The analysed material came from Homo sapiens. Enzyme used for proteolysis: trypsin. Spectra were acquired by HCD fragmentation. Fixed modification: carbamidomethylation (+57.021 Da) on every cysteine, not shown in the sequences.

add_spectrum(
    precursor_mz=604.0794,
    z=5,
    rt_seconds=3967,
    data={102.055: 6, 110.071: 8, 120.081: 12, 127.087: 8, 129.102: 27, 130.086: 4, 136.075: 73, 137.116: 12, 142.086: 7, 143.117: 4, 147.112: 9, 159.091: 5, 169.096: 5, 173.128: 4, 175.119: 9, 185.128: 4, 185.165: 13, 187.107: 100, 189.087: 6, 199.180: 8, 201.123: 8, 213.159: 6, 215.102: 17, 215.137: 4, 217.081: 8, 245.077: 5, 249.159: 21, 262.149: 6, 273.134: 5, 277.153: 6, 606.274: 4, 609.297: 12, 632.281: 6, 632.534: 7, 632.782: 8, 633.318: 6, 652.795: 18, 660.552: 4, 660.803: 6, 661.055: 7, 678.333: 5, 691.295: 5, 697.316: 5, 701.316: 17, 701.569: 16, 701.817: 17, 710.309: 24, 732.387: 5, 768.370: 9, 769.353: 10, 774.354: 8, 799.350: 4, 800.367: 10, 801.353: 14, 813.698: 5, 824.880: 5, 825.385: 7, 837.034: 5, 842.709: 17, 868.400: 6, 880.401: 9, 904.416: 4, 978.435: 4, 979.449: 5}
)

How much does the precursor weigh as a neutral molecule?
Neutral mass = 5 × (m/z − 1.00728) = 3015.361 Da.

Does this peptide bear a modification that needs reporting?
No.

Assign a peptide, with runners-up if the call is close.
DVYLSPRDDGYSTKDSYSSRDYPSSR, confident, 99%

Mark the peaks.
136.08 = Y immonium | 173.13 = int(LS-CO) | 175.12 = y1 | 187.11 = a2 | 189.09 = int(ST) | 201.12 = int(LS) | 215.10 = b2 | 249.16 = int(YL-CO) | 262.15 = y2 | 277.15 = int(YL) | 609.30 = y5 | 632.28 = b11-H2O++ | 632.78 = b11-NH3++ | 652.80 = y11++ | 710.31 = y12++ | 774.35 = y13++ | 813.70 = y21+++ | 824.88 = y14++ | 825.39 = y14++ isotope | 842.71 = y22+++ | 868.40 = y15++ | 880.40 = y23+++ | 978.44 = y17++